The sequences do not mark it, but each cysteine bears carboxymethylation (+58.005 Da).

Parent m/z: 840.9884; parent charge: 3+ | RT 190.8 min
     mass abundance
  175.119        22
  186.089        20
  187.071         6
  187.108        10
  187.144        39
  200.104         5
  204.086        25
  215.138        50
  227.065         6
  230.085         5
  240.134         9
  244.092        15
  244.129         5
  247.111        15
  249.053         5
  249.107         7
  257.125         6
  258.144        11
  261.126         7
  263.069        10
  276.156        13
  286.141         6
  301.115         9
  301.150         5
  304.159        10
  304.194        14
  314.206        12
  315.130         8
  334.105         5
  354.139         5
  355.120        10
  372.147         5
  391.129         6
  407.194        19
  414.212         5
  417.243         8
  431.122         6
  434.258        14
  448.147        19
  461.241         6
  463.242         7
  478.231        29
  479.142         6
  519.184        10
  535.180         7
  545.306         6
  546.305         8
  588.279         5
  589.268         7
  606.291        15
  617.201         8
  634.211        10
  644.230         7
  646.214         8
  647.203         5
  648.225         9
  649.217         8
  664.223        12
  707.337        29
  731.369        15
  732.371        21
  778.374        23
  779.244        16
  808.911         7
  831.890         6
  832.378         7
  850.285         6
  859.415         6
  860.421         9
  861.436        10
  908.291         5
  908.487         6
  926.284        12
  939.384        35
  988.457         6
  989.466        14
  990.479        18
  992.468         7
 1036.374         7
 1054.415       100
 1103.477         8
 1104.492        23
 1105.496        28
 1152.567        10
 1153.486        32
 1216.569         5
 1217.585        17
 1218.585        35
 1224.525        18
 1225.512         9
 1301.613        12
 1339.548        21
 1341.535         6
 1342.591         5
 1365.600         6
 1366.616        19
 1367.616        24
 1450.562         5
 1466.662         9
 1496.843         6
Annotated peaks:
| m/z | ion |
|---|---|
| 276.16 | y2 +EK |
| 407.19 | y3 +M |
| 478.23 | y4 +A |
| 606.29 | y5 +Q |
| 707.34 | y6 +T |
| 778.37 | y7 +A |
| 939.38 | y8 +C |
| 1054.42 | y9 +D |
| 1153.49 | y10 +V |
| 1224.53 | y11 +A |
| 1339.55 | y12 +D |
| 186.09 | b2 +NA |
| 301.12 | b3 +D |
| 448.15 | b4 +M[Oxidation] |
| 535.18 | b5 +S |
| 664.22 | b6 +E |
| 779.24 | b7 +D |
| 926.28 | b8 +M[Oxidation] |
| 258.14 | y2-H2O |
| 588.28 | y5-H2O |
| 589.27 | y5-NH3 |
| 431.12 | b4-NH3 |
| 646.21 | b6-H2O |
| 286.14 | internal DAV |
| 301.15 | internal ATQ |
| 315.13 | internal QDA |
| 334.11 | internal ADM[Oxidation] |
| 372.15 | internal QQD |
| 391.13 | internal DM[Oxidation]Q |
| 479.14 | internal DM[Oxidation]SE |
| 519.18 | internal DM[Oxidation]QQ |
Peptide call: NADM[Oxidation]SEDM[Oxidation]QQDAVDCATQAMEK (high, 99%)
Molecular formula: C95H153N27O45S4
Calculated mass: 2519.9397 Da
Precursor error: +1.5 ppm
Intensity explained: 40%
From protein: Dynein light chain 2, cytoplasmic (Dynll2, Q9D0M5)
Location: 10-31
Order taken from the database: N1-A2, E21-K22

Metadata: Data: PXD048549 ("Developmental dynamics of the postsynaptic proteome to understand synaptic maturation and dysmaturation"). Species in the dataset: Callithrix jacchus and Mus musculus. Cleavage enzyme: trypsin. Recorded with HCD fragmentation (instrument: Q Exactive HF-X).